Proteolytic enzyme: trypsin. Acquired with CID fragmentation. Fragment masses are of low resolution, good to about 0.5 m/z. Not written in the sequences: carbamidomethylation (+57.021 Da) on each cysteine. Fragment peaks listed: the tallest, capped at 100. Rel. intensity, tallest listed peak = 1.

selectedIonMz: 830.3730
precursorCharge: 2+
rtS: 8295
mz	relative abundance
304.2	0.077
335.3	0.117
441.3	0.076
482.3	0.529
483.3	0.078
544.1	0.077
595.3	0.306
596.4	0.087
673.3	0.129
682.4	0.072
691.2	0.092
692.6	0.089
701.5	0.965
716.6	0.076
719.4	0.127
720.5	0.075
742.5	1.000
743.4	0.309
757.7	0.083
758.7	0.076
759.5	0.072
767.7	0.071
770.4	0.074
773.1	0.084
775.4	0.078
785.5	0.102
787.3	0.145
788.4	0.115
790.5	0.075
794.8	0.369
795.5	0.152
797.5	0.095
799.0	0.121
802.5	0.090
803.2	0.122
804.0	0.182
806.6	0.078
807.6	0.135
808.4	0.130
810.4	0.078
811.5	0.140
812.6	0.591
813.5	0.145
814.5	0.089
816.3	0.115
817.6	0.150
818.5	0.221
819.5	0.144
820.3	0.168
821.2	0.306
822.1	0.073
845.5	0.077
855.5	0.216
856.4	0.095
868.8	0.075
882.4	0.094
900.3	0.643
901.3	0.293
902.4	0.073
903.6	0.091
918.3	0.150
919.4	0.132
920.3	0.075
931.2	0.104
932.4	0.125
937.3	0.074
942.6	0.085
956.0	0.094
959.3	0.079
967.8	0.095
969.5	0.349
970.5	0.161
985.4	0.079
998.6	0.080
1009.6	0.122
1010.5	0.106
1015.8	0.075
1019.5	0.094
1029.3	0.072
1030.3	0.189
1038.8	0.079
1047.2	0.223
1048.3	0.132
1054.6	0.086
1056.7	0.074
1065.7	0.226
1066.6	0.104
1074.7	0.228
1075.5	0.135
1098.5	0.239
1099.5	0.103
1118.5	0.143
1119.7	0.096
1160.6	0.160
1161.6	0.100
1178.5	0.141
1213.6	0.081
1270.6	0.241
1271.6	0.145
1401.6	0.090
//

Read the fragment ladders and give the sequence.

In neutral form, the 2+ precursor at m/z 830.3730 has a mass of 1658.731 Da.

From the C-terminus, the y series, with water plus one proton (19.018) as its origin:
y? 335.3: +316.3 = possibly C(+57.02) + R
y? 482.3: +147.0 = F
y? 595.3: +113.0 = L/I
y? 742.5: +147.2 = F
y? 855.5: +113.0 = L/I
y? 969.5: +114.0 = N
y? 1098.5: +129.0 = E
y? 1213.6: +115.1 = D
y? 1270.6: +57.0 = G
y? 1401.6: +131.0 = M
Last y -> MH+ (whole peptide): 258.1 = tentatively E + E

Reading the b ions from the N-terminus, with a proton (1.007) as the start:
b? 691.2: +690.2 = unidentified residues
b? 918.3: +227.1 = possibly A + R, or K/Q + V, or L/I + N
b? 1178.5: +260.2 = possibly E + M, or F + L/I, or L/I + M(+15.99), or P + Y

Putting the steps together: [258.1]MGDENLFLF[316.3]. This is not a full sequence. Any L could be I.

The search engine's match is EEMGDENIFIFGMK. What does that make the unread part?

EE accounts for the 258.1 gap (calc. 258.085).
GMK accounts for the 316.3 gap (calc. 316.157).
Its calculated mass is 1658.732 Da, and the precursor gives 1658.731.

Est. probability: 99%
Annotated peaks: y3 (335.3), y4 (482.3), y4 M+1 (483.3), b5-H2O (544.1), y5 (595.3), y5 M+1 (596.4), b6 (691.2), y12^2+ (701.5), y6 (742.5), y6 M+1 (743.4), b7-H2O (787.3), prec-H2O^2+ (821.2), y7 (855.5), y7 M+1 (856.4), b8-H2O (900.3), b8 (918.3), y8 (969.5), y8 M+1 (970.5), y9 (1098.5), y9 M+1 (1099.5), b10 (1178.5), y10 (1213.6), y11 (1270.6), y11 M+1 (1271.6), y12 (1401.6)